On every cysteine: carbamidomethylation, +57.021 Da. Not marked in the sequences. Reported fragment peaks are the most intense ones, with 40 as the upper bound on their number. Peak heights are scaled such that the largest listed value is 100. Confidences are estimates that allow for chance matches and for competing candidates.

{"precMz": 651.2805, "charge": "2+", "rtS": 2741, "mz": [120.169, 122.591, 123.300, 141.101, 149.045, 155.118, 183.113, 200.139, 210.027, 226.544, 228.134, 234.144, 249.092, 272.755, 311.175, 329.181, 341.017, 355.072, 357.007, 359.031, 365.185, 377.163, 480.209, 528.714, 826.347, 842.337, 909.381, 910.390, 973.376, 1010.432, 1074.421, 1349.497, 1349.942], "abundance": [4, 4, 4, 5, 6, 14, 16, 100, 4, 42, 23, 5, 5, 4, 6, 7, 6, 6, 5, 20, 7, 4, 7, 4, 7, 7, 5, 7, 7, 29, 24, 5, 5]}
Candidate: NITMTNM(+15.99)DMSK 0.70 / NITM(+15.99)TNMDMSK 0.25
The fragments leave the site open.
Marked peaks for the leading candidate:
200.139 → a2
228.134 → b2
234.144 → y2
329.181 → b3
365.185 → y3
480.209 → y4
528.714 → y9-H2O²⁺
842.337 → y7
909.381 → y8-CH4SO
973.376 → y8
1010.432 → y9-CH4SO
1074.421 → y9

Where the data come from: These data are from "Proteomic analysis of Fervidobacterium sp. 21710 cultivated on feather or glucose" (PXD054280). Experimental condition: organism: Fervidobacterium sp; strain: DSM 21710; genome: CP126500. The digesting enzyme was trypsin. MS instrument: Orbitrap Exploris 480.